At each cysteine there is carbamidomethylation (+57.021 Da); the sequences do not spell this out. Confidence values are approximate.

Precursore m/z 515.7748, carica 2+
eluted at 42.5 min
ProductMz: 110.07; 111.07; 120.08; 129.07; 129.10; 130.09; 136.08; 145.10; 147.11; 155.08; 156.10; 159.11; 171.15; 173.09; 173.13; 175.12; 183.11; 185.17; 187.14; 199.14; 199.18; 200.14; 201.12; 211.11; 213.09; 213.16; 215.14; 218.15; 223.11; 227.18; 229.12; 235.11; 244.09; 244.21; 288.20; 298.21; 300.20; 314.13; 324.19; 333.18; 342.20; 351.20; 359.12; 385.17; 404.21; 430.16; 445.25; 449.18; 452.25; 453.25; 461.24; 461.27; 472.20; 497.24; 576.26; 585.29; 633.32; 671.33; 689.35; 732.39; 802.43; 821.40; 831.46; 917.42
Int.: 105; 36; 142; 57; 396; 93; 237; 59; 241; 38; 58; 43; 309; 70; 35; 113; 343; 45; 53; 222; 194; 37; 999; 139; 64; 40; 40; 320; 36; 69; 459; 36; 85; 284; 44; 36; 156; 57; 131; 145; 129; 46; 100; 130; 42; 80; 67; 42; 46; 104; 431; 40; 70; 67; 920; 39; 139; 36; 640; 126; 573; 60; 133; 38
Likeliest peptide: EVLLDGADAK (very high)
Formula: C44H75N11O17; Monoisotopic mass: 1029.5342 Da; Precursor error: +0.8 ppm; Backbone bonds with an ion: 8 of 9; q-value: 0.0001; From protein: glutamate--tRNA ligase (EHI_155570, C4LWA8); Measured neutral mass: 1029.535 Da; Order not fixed by the main ion series: E1-V2
Peak identities: y1 at 147.11, y2 at 218.15, y3 at 333.18, y4 at 404.21, y5 at 461.24, y6 at 576.26, y7 at 689.35, y8 at 802.43, b2 at 229.12, b3 at 342.20, y1-H2O at 129.10, y1-NH3 at 130.09, y2-H2O at 200.14, y7-H2O at 671.33, b2-H2O at 211.11, b3-H2O at 324.19, a2 at 201.12, int GA at 129.07, int VL-CO at 185.17, int LL-CO at 199.18, int VL at 213.16, int LL at 227.18, int DGA at 244.09, int DGAD at 359.12

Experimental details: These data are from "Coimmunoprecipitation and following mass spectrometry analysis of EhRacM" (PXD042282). The sample is from Entamoeba histolytica HM-1:IMSS. Sample conditions: strain: HM-1:IMSS; material: trophozoites; genotype: HA-EhRacM overexpression; treatment: DSP crosslinking; medium: BIS medium; extract: anti-HA co-immunoprecipitation eluate. The digesting enzyme was trypsin. Instrument | Orbitrap Fusion Lumos.